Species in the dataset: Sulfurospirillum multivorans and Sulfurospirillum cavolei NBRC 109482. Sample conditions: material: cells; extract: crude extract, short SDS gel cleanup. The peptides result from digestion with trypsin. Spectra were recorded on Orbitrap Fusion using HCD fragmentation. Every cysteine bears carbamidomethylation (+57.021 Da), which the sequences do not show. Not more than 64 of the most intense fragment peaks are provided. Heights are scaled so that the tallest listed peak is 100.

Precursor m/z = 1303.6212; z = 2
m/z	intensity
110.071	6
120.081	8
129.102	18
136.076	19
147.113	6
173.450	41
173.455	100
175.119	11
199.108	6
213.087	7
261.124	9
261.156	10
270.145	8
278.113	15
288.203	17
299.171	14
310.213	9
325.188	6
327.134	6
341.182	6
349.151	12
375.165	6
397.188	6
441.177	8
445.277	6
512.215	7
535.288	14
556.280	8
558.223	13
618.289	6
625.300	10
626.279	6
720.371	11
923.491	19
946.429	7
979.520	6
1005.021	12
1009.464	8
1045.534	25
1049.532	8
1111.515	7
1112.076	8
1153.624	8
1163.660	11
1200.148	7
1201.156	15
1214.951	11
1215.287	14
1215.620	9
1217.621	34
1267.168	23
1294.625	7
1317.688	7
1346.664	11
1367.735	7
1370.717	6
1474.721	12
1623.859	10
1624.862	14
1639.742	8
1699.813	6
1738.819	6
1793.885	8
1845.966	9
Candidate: LANYYYTGWQEPASEIQM[Oxidation]LANK (confidence 99%)
Modifications: oxidation on M18
Monoisotopic mass: 2605.2159 Da
Intensity explained: 27%
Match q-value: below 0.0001
Protein match: Periplasmic monocarboxylate binding protein of TRAP transport system (SMUL_1915, A0AA86E018)
Protein positions: 224-245
Species: Sulfurospirillum multivorans
Precursor neutral mass: 2605.228 Da
Residues the ladder does not order: L1-N3, Y6-G8, P12-A13, S14-I16, Q17-M18, L19-A20
Marked peaks:
ion	m/z
y11	1217.621
immonium Y	136.076
y1-H2O	129.102
b3	299.171
y13	1474.721
internal ANY	349.151
y6	720.371
y12	1346.664
y2	261.156
b5	625.300
y9	1049.532
y11-CH4SO	1153.624
internal NYY	441.177
internal ANYY	512.215
b8	946.429
y4	445.277
y15-H2O	1699.813
y1	147.113